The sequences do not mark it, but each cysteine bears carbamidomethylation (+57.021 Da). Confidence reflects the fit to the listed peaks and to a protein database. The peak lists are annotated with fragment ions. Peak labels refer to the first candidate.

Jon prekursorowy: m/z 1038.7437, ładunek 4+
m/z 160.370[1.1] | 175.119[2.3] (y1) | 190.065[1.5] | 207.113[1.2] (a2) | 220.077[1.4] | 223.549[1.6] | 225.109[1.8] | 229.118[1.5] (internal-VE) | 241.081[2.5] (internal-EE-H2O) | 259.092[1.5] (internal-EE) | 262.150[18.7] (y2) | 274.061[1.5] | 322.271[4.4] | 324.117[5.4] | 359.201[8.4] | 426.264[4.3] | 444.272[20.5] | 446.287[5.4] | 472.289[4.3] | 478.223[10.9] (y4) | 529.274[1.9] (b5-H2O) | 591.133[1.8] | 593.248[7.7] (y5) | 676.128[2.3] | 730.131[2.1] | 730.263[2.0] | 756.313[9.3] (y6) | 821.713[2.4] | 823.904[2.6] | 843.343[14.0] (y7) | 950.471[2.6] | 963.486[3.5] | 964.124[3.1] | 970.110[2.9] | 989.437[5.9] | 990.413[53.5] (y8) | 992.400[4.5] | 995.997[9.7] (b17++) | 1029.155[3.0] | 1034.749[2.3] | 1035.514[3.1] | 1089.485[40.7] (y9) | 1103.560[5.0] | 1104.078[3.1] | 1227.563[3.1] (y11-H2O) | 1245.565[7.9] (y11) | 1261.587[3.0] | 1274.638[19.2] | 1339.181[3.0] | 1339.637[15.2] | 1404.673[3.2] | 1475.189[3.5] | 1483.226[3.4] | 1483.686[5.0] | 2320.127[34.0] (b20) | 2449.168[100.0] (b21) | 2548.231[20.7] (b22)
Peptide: SFQLAVETFHQQHPQVIDVDEVEETGVVFSYN[Deamidated]TDSR, very likely, 90%
Molecular formula: C183H271N47O64 | Calculated monoisotopic mass: 4150.9396 Da | Mass error: +1.5 ppm | Matched intensity: 67% | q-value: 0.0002 | Protein match: Nidogen-1 (NID1, P14543) | Position in protein: 352-387 | Protein's organism: Homo sapiens | Neutral mass: 4150.946 Da

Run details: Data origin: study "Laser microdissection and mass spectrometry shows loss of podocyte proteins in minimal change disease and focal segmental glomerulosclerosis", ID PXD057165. The analysed material came from Homo sapiens. Conditions of this sample: material: kidney glomeruli (laser-microdissected, FFPE biopsy); clinical group: control (time zero kidney transplant). Protein cleavage by trypsin. Instrument used: Q Exactive.